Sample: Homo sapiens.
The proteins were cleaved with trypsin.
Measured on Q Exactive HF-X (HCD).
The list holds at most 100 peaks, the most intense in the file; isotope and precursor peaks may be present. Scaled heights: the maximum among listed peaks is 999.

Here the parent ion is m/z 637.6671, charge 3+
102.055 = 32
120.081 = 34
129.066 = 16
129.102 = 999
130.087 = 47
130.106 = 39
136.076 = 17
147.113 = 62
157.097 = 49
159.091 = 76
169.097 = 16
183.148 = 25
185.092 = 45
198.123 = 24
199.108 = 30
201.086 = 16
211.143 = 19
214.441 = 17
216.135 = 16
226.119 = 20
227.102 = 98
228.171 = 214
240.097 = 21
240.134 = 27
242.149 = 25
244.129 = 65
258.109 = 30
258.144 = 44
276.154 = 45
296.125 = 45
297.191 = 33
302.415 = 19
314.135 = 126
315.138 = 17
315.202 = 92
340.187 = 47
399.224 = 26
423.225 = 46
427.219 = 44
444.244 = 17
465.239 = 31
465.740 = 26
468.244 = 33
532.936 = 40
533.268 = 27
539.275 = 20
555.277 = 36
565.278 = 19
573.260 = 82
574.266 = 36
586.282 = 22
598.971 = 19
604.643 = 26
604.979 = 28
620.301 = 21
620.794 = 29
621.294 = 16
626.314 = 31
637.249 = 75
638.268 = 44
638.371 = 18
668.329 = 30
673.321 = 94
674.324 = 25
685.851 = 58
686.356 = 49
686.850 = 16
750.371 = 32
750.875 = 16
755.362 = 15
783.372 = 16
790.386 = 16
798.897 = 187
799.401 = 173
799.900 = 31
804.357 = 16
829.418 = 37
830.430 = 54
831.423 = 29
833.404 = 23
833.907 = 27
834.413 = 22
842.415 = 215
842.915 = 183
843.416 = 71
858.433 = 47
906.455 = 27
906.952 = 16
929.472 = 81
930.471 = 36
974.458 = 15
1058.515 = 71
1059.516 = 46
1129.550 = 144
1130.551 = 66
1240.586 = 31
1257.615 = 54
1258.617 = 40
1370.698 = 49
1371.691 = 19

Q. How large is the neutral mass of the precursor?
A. 1909.979 Da. Working: subtract the proton mass 1.00728 from the m/z, then multiply by 3.

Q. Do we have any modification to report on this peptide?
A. Yes, the peptide bears carbamidomethylation on K11.

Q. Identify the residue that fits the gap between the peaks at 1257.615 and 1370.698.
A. Spacing 113.083 -> leucine or isoleucine (L/I), residue mass 113.084.

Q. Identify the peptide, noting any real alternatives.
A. VKSPELQAEAK[Carbamidomethyl]SYFEK
P(correct): 90%
Not ruled out: none

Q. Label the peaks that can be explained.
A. y1 +K 147.113 | y2 +E 276.154 | y3 +F 423.225 | y4 +Y 586.282 | y5 +S 673.321 | y6 +K[Carbamidomethyl] 858.433 | y7 +A 929.472 | y7++ 465.239 | y8 +E 1058.515 | y9 +A 1129.550 | y9++ 565.278 | y10 +Q 1257.615 | y11 +L 1370.698 | y11++ 685.851 | y12++ +E 750.371 | y13++ +P 798.897 | y13+++ 532.936 | y14++ +S 842.415 | y15++ +K 906.455 | y15+++ 604.643 | b2 +VK 228.171 | b3 +S 315.202 | y1-H2O 129.102 | y1-NH3 130.087 | y2-H2O 258.144 | y10-NH3 1240.586 | y10-H2O++ 620.301 | y10-NH3++ 620.794 | y13-NH3++ 790.386 | y14-H2O++ 833.404 | y14-NH3++ 833.907 | b2-NH3 211.143 | b3-H2O 297.191 | int(SP-CO) 157.097 | int(SP) 185.092 | int(KS-H2O) 198.123 | int(PE-CO) 199.108 | int(AE) 201.086 | int(KS) 216.135 | int(PE) 227.102 | int(LQ) 242.149 | int(SPE-H2O) 296.125 | int(SPE) 314.135 | int(PEL) 340.187 | int(SPEL) 427.219 | int(PELQ) 468.244 | int(PELQAE) 668.329 | imm E 102.055 | imm F 120.081 | imm Y 136.076 | y1-H2O isotope 130.106 | int(SPE) isotope 315.138 | y7++ isotope 465.740 | y13+++ isotope 533.268 | y15+++ isotope 604.979 | y10-NH3++ isotope 621.294 | y5 isotope 674.324 | y11++ isotope 686.356 | y12++ isotope 750.875 | y13++ isotope 799.401 | y13++ 2nd isotope 799.900 | y14-NH3++ isotope 834.413 | y14++ isotope 842.915 | y14++ 2nd isotope 843.416 | y15++ isotope 906.952 | y7 isotope 930.471 | y8 isotope 1059.516 | y9 isotope 1130.551 | y10 isotope 1258.617 | y11 isotope 1371.691